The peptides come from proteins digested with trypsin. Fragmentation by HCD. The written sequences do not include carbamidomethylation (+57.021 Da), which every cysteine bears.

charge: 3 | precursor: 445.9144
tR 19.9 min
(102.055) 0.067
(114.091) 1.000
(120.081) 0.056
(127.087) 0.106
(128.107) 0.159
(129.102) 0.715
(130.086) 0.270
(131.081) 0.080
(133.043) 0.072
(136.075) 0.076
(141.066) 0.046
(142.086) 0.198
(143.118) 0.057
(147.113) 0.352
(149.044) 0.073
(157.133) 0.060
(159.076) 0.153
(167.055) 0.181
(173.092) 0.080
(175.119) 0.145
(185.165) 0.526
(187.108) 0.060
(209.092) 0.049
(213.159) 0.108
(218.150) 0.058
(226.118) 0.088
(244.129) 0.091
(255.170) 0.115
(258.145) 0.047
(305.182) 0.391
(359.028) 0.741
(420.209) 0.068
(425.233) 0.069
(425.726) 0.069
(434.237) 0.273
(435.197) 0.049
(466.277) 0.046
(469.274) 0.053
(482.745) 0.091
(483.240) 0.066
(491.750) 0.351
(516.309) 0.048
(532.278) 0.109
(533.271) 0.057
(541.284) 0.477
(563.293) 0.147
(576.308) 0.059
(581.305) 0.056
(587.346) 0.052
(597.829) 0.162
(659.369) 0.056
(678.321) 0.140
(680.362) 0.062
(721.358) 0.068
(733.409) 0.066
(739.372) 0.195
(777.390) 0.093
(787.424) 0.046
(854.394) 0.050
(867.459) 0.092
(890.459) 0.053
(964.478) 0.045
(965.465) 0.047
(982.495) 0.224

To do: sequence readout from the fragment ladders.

Precursor record: m/z 445.9144 | charge 3+ | neutral mass 1334.721 Da.

Start at 19.018 (water plus a proton) and follow the y series from the C-terminus:
y1 147.113: +128.095 = K
y3 305.182: +158.069 = perhaps A + S, or G + T (order unknown)
y4 420.209: +115.027 = D
y5 576.308: +156.099 = R
y6 739.372: +163.064 = Y
y7 867.459: +128.087 = K
y8 982.495: +115.036 = D
Step from the final y ion to the whole peptide (MH+): 353.23 = a stretch that the mass alone does not identify

b series from the N-terminal end, starting value H+ (1.007):
b1 142.086: +141.079 = V with the terminal +42.01
b2 255.170: +113.084 = L/I

The complement of y 982.495 lies 99.07 from b 255.170: V

Putting the steps together: [Acetyl]-VLVDKYRD<158.069>K. This is not a full sequence. L is written for L/I.

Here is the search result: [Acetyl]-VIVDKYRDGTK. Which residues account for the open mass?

- GT: calculated 158.069, observed 158.069
Calculated mass 1334.719 Da; observed 1334.721 Da.

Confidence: 99%
Marked peaks: y1 147.11, y3 305.18, y4 420.21, y5 576.31, y6 739.37, y7 867.46, y7++ 434.24, y8 982.50, y8++ 491.75, y9++ 541.28, y10++ 597.83, b1 142.09, b2 255.17, y1-H2O 129.10, y1-NH3 130.09, y6-H2O 721.36, y7-H2O++ 425.23, y7-NH3++ 425.73, y8-H2O 964.48, y8-NH3 965.47, y8-H2O++ 482.75, y8-NH3++ 483.24, y9-H2O++ 532.28, a1 114.09, internal GT-CO 131.08, internal GT-H2O 141.07, internal GT 159.08, internal IV-CO 185.17, internal IV 213.16, internal DK 244.13, internal YRD 435.20, internal DKYR 563.29, imm Y 136.08